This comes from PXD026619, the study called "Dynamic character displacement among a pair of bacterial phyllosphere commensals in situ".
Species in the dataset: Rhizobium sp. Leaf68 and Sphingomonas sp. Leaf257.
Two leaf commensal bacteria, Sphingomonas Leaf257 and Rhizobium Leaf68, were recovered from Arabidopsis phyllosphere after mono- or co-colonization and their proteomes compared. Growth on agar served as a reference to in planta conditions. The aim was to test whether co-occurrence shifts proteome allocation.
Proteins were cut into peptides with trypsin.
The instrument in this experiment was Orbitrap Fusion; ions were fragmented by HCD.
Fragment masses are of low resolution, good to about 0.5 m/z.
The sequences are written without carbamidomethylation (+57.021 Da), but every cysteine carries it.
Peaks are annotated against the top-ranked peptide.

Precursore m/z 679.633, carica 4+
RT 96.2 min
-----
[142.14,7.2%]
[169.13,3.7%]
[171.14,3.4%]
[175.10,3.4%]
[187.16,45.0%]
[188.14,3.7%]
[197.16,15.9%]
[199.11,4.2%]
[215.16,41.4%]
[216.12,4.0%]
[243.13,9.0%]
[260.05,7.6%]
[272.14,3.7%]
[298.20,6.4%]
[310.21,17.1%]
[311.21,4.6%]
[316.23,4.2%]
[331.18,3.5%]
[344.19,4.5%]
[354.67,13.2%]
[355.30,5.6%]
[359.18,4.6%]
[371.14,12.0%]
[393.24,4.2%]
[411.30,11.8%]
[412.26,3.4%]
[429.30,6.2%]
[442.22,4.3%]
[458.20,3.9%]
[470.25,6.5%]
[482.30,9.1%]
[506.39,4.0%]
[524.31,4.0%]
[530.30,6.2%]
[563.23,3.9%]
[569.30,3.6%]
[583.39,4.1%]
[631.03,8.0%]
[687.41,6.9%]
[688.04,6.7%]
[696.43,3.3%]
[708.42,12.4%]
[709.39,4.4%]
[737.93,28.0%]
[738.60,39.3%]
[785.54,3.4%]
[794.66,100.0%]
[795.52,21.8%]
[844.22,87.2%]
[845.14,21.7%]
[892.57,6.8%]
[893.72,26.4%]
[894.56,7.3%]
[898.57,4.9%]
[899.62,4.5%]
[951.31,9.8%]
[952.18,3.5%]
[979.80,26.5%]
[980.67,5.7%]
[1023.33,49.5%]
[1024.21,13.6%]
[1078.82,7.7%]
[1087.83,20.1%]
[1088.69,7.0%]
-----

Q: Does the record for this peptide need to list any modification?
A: No, there is none to report.

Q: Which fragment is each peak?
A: 794.66 is y14 2+; 844.22 is y15 2+; 1023.33 is y19 2+; 187.16 is a2; 215.16 is b2; 737.93 is y13 2+; 979.80 is y18 2+; 893.72 is y16 2+; 1087.83 is y20 2+; 310.21 is b3-H2O; 197.16 is b2-H2O; 354.67 is y6 2+; 708.42 is y6; 411.30 is b4-H2O; 951.31 is y17 2+; 482.30 is y4; 687.41 is y12 2+; 892.57 is y8; 429.30 is b4; 709.39 is y6 isotope; 412.26 is b4-H2O isotope; 175.10 is y1

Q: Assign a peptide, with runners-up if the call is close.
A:
- LTLTLESGDVVITLRPDLAPEHVAR (near certain, 99%)

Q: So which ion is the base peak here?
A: At m/z 794.66 the ion is y14 2+, which denotes the last 14 residues (ITLRPDLAPEHVAR), charge 2+.

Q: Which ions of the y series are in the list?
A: y1, y4, y6, y8, y12, y13, y14, y15, y16, y17, y18, y19 and y20.

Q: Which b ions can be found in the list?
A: b2 and b4.